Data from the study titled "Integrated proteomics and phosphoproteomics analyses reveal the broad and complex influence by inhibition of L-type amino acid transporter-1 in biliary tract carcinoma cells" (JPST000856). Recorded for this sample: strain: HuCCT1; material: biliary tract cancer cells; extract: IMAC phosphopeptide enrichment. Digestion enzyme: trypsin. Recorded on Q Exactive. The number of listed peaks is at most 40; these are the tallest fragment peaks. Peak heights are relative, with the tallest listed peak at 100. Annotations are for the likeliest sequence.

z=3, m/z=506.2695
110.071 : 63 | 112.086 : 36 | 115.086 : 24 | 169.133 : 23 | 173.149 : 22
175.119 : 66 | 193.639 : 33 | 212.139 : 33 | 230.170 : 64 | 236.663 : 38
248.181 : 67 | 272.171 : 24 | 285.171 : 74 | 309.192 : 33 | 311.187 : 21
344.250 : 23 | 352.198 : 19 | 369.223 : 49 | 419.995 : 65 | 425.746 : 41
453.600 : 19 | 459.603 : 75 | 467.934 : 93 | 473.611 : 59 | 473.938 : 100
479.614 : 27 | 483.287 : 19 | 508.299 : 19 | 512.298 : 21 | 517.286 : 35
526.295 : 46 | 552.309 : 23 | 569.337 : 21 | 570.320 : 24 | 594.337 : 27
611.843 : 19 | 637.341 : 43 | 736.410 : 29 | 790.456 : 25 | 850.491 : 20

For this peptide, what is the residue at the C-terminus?
Arginine, R.

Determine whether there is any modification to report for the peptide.
Yes, namely a TMT 6/10/11-plex tag on the N-terminus and phosphorylation on S3.

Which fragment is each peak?
175.119: y1 +R
272.171: y2 +P
369.223: y3 +P
850.491: y7
425.746: y7++
193.639: b1++ +(tmt)-R
352.198: y3-NH3
508.299: y4-NH3
637.341: y5-NH3
736.410: y6-NH3
483.287: b2-NH3
569.337: b3-H3PO4
285.171: b3-H3PO4++
473.611: precursor-H3PO4+++
112.086: imm. R-NH3
230.170: intact tag

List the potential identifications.
(tmt)-RNS(ph)PVERPPR
Estimated probability: 99%

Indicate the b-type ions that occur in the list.
b1.

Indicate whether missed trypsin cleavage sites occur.
1 altogether: after R1.

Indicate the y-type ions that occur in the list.
y1, y2, y3 and y7.

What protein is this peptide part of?
Ubiquitin carboxyl-terminal hydrolase 19 (USP19, O94966), residues 1214 to 1223.